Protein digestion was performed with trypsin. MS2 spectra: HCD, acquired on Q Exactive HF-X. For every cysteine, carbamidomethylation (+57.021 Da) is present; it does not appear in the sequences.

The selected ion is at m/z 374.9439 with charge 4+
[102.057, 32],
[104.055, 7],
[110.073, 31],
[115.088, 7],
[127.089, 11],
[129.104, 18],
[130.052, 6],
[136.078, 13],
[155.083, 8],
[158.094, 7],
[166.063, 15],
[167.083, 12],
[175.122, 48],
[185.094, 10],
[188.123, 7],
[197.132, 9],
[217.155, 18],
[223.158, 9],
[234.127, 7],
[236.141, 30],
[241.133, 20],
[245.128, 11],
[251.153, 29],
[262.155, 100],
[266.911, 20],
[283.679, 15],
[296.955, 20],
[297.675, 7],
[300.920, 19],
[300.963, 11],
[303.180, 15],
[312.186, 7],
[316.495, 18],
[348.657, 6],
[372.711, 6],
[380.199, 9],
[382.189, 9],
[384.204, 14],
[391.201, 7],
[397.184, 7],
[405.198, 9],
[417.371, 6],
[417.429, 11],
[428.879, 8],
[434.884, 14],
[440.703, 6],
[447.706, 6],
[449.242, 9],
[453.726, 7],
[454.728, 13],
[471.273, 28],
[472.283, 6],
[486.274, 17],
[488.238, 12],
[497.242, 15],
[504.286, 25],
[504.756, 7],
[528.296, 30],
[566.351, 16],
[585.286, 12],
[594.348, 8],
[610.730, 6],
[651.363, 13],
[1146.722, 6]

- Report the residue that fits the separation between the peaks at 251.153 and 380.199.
  That is a gap of 129.046, so it matches glutamate (E) (residue mass 129.043).

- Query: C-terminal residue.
  R (arginine).

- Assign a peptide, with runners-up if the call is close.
  IHEEGKDPSEISR
Estimated probability: 0.99
Other possibilities: none found

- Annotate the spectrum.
  immonium E 102.06; immonium H 110.07; y_1-17 158.09; y_1 175.12; y_3^2 188.12; a_2 223.16; y_2-17 245.13; b_2 251.15; y_2 262.16; b_3 380.20; b_7^2 405.20; b_8^2 453.73; y_4-18 486.27; b_9-18^2 488.24; b_9^2 497.24; y_4 504.29

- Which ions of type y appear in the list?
  y1, y2, y3 and y4.

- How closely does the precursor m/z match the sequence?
  The calculated m/z equals 374.9389; accordingly, the error equals +13.2 ppm.

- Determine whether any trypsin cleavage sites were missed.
  Uncut after K6; total 1.

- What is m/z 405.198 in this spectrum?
  The m/z 405.198 peak is b_7^2, meaning the first 7 residues (IHEEGKD), charge 2+.